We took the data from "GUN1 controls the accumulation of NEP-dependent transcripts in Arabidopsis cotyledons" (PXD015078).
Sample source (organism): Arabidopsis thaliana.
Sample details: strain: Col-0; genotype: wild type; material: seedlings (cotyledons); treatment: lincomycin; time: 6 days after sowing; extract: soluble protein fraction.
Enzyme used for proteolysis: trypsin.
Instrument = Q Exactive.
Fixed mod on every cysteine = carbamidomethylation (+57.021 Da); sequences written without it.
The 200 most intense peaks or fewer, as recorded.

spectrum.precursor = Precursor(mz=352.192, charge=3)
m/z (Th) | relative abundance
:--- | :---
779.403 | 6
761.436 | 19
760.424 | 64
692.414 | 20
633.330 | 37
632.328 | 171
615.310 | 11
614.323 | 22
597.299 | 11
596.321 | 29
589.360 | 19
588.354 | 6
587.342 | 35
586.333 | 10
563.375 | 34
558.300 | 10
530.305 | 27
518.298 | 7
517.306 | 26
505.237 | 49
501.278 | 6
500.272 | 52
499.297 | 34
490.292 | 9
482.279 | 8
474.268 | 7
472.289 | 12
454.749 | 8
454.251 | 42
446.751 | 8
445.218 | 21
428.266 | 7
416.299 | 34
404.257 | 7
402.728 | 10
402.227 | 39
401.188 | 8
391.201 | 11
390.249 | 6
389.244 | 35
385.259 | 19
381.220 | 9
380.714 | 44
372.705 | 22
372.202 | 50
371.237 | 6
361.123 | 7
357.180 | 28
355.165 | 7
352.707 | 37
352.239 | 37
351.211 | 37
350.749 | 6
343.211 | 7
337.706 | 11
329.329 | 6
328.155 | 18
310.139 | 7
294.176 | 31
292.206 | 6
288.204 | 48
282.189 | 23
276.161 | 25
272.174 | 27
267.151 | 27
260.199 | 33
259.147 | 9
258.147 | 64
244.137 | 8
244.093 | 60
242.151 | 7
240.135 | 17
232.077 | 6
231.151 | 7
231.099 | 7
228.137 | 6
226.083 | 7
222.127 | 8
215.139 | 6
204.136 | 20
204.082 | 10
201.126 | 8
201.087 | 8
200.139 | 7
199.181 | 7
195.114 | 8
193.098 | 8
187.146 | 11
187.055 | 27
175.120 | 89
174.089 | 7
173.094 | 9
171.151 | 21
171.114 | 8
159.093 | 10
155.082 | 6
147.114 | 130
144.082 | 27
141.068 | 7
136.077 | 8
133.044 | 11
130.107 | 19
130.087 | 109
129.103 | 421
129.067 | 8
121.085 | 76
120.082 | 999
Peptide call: FFKDQLEK
P(correct): 99%
Calculated mass: 1053.5495 Da
Intensity explained: 68%
Cleavages seen: 7 of 7
Observed mass: 1053.554 Da
Residues whose order the peaks leave open: none
Fragment matches: 120.082 = F immonium | 129.103 = y1-H2O | 632.328 = y5 | 147.114 = y1 | 130.087 = y1-NH3 | 121.085 = F immonium iso1 | 760.424 = y6 | 258.147 = y2-H2O | 244.093 = internal-DQ | 500.272 = y4-NH3 | 372.202 = y6-NH3++ | 380.714 = y6++ | 454.251 = y7++ | 633.330 = y5 iso1 | 389.244 = y3 | 499.297 = y4-H2O | 357.180 = internal-DQL | 267.151 = a2 | 517.306 = y4 | 276.161 = y2 | 614.323 = y5-H2O | 372.705 = y6-NH3++ iso1 | 130.107 = y1-H2O iso1 | 615.310 = y5-NH3 | 391.201 = internal-FKD | 454.749 = y7++ iso1 | 242.151 = internal-QL | 779.403 = b6 | 501.278 = y4-NH3 iso1 | 371.237 = y3-H2O | 390.249 = y3 iso1